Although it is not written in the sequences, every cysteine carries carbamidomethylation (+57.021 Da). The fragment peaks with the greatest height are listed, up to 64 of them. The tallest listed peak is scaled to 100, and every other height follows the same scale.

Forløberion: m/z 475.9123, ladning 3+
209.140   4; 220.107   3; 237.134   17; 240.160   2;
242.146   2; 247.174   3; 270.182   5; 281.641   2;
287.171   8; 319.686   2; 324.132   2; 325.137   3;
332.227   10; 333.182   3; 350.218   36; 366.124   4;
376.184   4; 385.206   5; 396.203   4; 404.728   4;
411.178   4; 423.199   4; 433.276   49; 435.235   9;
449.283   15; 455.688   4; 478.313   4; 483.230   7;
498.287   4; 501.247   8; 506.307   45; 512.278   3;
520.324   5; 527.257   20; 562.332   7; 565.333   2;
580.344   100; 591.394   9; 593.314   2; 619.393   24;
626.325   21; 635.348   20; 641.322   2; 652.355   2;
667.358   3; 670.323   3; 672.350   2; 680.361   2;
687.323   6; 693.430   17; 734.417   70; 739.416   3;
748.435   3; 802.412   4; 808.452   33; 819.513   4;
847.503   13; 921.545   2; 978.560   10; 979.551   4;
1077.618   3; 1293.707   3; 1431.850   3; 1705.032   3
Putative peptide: HYISWLVGHEGK, possible
Observed mass: 1424.715 Da
Explained peaks:
626.325	y6
527.257	y5
501.247	b4
483.230	b4-H2O
687.323	b5
396.203	b3-H2O
333.182	y3
739.416	y7

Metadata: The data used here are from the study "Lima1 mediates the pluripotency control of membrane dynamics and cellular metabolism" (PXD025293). Sample from Mus musculus. Recorded for this sample: treatment: proximity-dependent biotinylation of Lima1 interactors; extract: anti-biotin antibody enrichment of biotinylated peptides. Digestion was done with trypsin. Instrument = timsTOF Pro. Where isotope peaks gave a fragment's charge, it was converted to its singly charged m/z.